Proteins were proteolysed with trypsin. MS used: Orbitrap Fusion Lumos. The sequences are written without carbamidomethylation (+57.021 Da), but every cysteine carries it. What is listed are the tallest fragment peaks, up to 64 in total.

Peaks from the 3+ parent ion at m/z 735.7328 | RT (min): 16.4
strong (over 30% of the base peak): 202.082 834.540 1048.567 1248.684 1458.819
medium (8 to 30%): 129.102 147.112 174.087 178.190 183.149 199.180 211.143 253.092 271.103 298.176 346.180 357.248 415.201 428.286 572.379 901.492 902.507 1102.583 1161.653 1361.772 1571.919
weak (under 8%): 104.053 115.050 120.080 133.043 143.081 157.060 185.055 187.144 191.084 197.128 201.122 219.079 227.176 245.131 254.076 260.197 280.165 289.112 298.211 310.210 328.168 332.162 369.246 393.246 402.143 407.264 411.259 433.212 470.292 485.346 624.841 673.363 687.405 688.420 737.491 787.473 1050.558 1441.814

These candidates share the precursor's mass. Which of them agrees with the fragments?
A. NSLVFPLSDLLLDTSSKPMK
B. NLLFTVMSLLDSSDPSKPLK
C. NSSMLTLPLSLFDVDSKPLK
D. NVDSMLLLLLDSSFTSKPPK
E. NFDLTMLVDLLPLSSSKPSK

C: NSSMLTLPLSLFDVDSKPLK.

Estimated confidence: 0.99
Ions assigned: immonium M = 104.053, immonium F = 120.080, y1-H2O = 129.102, y1 = 147.112, a2 = 174.087, LP-CO internal = 183.149, b2-NH3 = 185.055, SM-CO internal = 191.084, LS internal = 201.122, b2 = 202.082, LP internal = 211.143, SM internal = 219.079, ML internal = 245.131, y2 = 260.197, b3-H2O = 271.103, PLS-H2O internal = 280.165, b3 = 289.112, PLS internal = 298.176, MLT-H2O internal = 328.168, SML internal = 332.162, MLT internal = 346.180, y3 = 357.248, b4-H2O = 402.143, LPLS internal = 411.259, SMLT internal = 433.212, y4 = 485.346, y5 = 572.379, y11^2 = 624.841, y6 = 687.405, y8 = 901.492, y9 = 1048.567, y10 = 1161.653, y11 = 1248.684, y12 = 1361.772, y13-NH3 = 1441.814, y13 = 1458.819, y14 = 1571.919